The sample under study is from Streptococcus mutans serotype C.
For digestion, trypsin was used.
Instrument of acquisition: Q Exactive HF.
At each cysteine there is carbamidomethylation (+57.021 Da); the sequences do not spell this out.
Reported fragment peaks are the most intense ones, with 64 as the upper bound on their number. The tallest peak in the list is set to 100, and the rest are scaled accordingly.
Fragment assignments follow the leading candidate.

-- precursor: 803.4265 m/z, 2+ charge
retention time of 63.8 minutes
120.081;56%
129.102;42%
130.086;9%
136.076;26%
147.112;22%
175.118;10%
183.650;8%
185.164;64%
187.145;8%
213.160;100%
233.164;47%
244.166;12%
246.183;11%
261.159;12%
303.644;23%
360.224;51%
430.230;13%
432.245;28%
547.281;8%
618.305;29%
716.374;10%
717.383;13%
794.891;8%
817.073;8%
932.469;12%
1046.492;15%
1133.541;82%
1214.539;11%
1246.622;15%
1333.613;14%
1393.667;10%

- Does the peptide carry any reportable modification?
  Modifications to report: none.

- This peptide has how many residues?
  15 residues long.

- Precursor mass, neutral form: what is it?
  Multiplying (m/z − 1.00728) by 2 gives a neutral mass of 1604.838 Da.

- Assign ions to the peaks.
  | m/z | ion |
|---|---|
| 147.112 | y1 |
| 246.183 | y2 |
| 432.245 | y4 |
| 547.281 | y5 |
| 618.305 | y6 |
| 717.383 | y7 |
| 932.469 | y9 |
| 1046.492 | y10 |
| 1133.541 | y11 |
| 1246.622 | y12 |
| 213.160 | b2 |
| 360.224 | b3 |
| 129.102 | y1-H2O |
| 130.086 | y1-NH3 |
| 185.164 | a2 |
| 233.164 | int IF-CO |
| 261.159 | int IF |
| 120.081 | imm F |

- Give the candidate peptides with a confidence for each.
  VIFISNSQVADADVK - very high, 99%

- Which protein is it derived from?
  RgpFc protein (rgpFc, O82878), residues 34 to 48 (other genes whose proteins hold it: 2).

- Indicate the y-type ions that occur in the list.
  y1, y2, y4, y5, y6, y7, y9, y10, y11 and y12.

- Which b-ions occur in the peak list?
  b2 and b3.

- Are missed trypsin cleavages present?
  Zero missed sites.